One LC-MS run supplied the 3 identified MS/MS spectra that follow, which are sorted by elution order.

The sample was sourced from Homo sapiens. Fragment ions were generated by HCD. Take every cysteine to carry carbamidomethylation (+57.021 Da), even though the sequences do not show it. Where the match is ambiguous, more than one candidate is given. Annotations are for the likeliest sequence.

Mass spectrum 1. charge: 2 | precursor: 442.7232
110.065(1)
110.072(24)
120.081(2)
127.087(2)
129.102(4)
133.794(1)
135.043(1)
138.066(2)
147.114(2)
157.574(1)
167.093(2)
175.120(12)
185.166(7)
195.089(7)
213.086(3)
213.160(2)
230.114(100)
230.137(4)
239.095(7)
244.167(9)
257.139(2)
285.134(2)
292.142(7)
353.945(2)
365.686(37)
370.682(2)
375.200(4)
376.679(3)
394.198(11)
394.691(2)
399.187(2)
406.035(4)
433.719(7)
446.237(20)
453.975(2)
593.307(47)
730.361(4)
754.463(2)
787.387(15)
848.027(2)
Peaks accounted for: y1 175.120 | y3 375.200 | y4 446.237 | y5 593.307 | y6 730.361 | y6(2+) 365.686 | y7 787.387 | y7(2+) 394.198 | b3 292.142 | a2 127.087 | p-H2O(2+) 433.719 | GH-CO internal 167.093 | GH internal 195.089 | HF-CO internal 257.139 | HF internal 285.134 | immonium H 110.072 | immonium F 120.081
Best candidate: PGHFAAER (prob. 0.99)
Mods: none
Error: +2.0 ppm
Bonds covered: 6 of 7
Order not fixed by the main ion series: A6-E7

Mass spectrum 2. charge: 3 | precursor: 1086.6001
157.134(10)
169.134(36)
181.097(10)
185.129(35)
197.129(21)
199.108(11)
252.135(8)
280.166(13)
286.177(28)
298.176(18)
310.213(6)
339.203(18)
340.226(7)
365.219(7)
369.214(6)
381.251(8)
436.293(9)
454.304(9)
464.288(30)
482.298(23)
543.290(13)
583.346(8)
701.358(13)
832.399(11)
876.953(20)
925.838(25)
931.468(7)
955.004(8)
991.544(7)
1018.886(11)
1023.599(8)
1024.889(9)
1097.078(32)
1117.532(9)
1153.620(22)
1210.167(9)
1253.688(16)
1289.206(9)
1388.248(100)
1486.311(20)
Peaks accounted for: y5 543.290 | y7 701.358 | y8 832.399 | y9 931.468 | y11 1117.532 | y17(2+) 876.953 | y18(2+) 955.004 | y21(2+) 1097.078 | y22(2+) 1153.620 | y23(2+) 1210.167 | y24(2+) 1253.688 | y25(2+) 1289.206 | y27(2+) 1388.248 | y29(2+) 1486.311 | y30(3+) 1024.889 | b2 185.129 | b3 286.177 | b5 482.298 | b4-H2O 365.219 | b5-H2O 464.288 | a2 157.134 | a5 454.304 | PV-CO internal 169.134 | TP-H2O internal 181.097 | PV internal 197.129 | TP internal 199.108 | TPV-H2O internal 280.166 | TPV internal 298.176 | ATPV internal 369.214 | PTASLL internal 583.346
Best candidate: LATPVPTASLLGNLRPPSLLQGEVMGTPSSPR as its M+1 isotope (prob. 0.90)
Mods: none
Bonds covered: 15 of 31
Order not fixed by the main ion series: L1-A2, P4-V5, P6-T7, G12-L14, P16-Q21, G22-E23, G26-T27, P28-R32

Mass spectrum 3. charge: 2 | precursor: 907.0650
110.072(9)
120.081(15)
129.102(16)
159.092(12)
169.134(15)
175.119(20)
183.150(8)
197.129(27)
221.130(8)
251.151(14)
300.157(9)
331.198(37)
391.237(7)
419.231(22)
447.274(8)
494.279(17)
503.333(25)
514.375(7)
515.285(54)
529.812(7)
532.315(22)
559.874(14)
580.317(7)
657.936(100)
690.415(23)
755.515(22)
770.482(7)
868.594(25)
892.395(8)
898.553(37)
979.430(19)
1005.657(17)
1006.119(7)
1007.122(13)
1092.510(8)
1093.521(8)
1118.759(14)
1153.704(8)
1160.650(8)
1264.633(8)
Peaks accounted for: y1 175.119 | y4 514.375 | y6 755.515 | y7 868.594 | y8 1005.657 | y8(2+) 503.333 | y9 1118.759 | y9(2+) 559.874 | y11(2+) 657.936 | b10(2+) 529.812 | b11-H2O 1153.704 | p-NH3(2+) 898.553 | PV-CO internal 169.134 | PV internal 197.129 | LH internal 251.151 | PVLH internal 447.274 | immonium H 110.072
Best candidate: ASPSRPVLHLLQLLLR (prob. 0.90)
Mods: none
Error: +3.1 ppm
Bonds covered: 7 of 15
Order not fixed by the main ion series: A1-R5, P6-V7, L11-Q12